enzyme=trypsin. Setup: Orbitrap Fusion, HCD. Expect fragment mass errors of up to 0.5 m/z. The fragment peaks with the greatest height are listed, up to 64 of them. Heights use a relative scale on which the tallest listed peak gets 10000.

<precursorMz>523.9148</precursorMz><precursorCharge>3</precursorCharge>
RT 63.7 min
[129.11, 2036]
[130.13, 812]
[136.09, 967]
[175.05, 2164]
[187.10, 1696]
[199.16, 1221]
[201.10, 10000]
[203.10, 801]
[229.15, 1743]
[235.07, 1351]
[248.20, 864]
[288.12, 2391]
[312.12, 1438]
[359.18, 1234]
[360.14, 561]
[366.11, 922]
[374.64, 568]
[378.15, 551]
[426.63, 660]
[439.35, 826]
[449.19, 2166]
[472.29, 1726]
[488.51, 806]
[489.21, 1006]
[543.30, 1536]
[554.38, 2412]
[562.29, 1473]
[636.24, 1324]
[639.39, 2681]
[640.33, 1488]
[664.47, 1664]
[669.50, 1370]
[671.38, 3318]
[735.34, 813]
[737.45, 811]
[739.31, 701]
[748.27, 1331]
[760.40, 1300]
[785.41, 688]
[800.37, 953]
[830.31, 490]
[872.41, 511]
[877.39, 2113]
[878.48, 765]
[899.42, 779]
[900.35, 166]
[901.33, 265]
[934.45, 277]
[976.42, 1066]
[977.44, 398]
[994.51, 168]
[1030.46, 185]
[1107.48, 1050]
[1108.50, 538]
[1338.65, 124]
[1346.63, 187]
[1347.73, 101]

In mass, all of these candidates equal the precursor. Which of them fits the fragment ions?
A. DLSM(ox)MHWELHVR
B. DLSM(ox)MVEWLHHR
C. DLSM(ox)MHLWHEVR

It is B, DLSM(ox)MVEWLHHR.

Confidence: probable, 95%
Assignments: 175.05 [y1]; 312.12 [y2]; 449.19 [y3]; 562.29 [y4]; 748.27 [y5]; 374.64 [y5^2+]; 877.39 [y6]; 439.35 [y6^2+]; 976.42 [y7]; 489.21 [y7^2+]; 1107.48 [y8]; 554.38 [y8^2+]; 671.38 [y10^2+]; 229.15 [b2]; 201.10 [a2]; 288.12 [a3]; 878.48 [y6 iso1]; 977.44 [y7 iso1]; 1108.50 [y8 iso1]